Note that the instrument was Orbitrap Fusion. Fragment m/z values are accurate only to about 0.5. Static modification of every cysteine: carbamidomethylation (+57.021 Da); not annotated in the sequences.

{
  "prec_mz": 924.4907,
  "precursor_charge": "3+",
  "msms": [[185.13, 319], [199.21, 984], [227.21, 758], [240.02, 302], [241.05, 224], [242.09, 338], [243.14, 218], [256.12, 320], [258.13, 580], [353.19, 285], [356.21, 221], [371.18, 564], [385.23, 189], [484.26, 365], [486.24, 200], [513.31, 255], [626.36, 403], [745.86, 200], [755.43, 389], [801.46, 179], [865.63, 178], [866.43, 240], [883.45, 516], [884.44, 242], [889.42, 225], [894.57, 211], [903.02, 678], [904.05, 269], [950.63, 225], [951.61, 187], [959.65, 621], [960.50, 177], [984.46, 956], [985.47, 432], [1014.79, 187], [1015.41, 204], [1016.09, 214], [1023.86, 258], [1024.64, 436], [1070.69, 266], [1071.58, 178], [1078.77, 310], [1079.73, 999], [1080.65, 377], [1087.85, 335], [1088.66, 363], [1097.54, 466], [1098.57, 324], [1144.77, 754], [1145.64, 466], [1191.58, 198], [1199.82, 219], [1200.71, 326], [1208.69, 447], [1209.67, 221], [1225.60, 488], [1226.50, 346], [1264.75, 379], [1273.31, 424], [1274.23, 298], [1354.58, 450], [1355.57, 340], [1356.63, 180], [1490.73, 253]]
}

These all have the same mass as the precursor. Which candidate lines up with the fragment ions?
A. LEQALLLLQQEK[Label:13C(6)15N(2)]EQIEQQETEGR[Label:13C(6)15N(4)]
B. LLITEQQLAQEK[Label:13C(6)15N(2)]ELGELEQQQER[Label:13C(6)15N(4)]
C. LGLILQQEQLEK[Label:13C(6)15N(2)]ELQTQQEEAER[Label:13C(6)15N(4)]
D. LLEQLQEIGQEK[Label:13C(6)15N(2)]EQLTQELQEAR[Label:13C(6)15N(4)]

Best fit: D
Tally of matched b and y ions: 8 for A, 3 for B, 4 for C and 25 for D.

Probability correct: 99%
Fragment assignments: y1 +R[Label:13C(6)15N(4)] = 185.13, y2 +A = 256.12, y3 +E = 385.23, y4 +Q = 513.31, y5 +L = 626.36, y6 +E = 755.43, y7 +Q = 883.45, y8 +T = 984.46, y9 +L = 1097.54, y10 +Q = 1225.60, y11 +E = 1354.58, y12 +K[Label:13C(6)15N(2)] = 1490.73, y12(2+) = 745.86, y15(2+) +GQE = 903.02, y16(2+) +I = 959.65, y17(2+) +E = 1023.86, y18(2+) +Q = 1087.85, y19(2+) +L = 1144.77, y20(2+) +Q = 1208.69, y21(2+) +E = 1273.31, b2 +LL = 227.21, b3 +E = 356.21, b4 +Q = 484.26, y7-17 = 866.43, y13-18(2+) = 801.46, y14-18(2+) = 865.63, y20-18(2+) = 1199.82, a2 = 199.21, y16-18(2+) or b8-17 = 950.63, y7 13C = 884.44, y8 13C = 985.47, y9 13C = 1098.57, y10 13C = 1226.50, y11 13C = 1355.57